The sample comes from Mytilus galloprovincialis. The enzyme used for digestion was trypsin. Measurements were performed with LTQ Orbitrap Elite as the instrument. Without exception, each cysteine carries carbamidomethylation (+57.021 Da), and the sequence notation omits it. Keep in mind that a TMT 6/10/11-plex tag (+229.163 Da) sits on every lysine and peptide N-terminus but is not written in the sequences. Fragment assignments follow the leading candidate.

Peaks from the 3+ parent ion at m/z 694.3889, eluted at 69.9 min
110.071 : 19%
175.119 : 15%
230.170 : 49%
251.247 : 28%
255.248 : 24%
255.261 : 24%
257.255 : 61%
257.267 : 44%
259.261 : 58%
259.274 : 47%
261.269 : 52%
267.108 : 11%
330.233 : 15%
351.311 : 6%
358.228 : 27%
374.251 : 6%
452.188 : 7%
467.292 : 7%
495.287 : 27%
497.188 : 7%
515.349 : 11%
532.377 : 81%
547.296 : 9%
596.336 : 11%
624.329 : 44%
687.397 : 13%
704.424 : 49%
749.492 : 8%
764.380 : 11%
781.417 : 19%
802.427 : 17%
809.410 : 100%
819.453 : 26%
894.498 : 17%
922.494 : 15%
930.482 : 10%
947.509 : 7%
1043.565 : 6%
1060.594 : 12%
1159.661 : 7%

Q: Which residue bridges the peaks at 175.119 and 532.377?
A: The spacing comes out at 357.258. That corresponds to lysine (K) with a TMT 6/10/11-plex tag, residue mass 357.258.

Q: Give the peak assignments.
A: 175.12 (y(1) +R) | 532.38 (y(2) +K) | 704.42 (y(4) +GD) | 819.45 (y(5) +N[Deamidated]) | 947.51 (y(6) +Q) | 1060.59 (y(7) +L) | 1159.66 (y(8) +V) | 358.23 (b(1) +Q) | 495.29 (b(2) +H) | 624.33 (b(3) +E) | 809.41 (b(5) +AN) | 922.49 (b(6) +I) | 515.35 (y(2)-NH3) | 687.40 (y(4)-NH3) | 802.43 (y(5)-NH3) | 930.48 (y(6)-NH3) | 1043.57 (y(7)-NH3) | 330.23 (a(1)) | 467.29 (a(2)) | 596.34 (a(3)) | 781.42 (a(5)) | 894.50 (a(6)) | 267.11 (internal-HE) | 452.19 (internal-HEAN) | 110.07 (imm(H)) | 230.17 (whole tag)

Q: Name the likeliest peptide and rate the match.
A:
* QHEANIVLQN[Deamidated]GDKR [99%]

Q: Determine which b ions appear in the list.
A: b1, b2, b3, b5 and b6.

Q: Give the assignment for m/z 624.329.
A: m/z 624.329 is due to b(3), that is, the first 3 residues (QHE), charge 1+.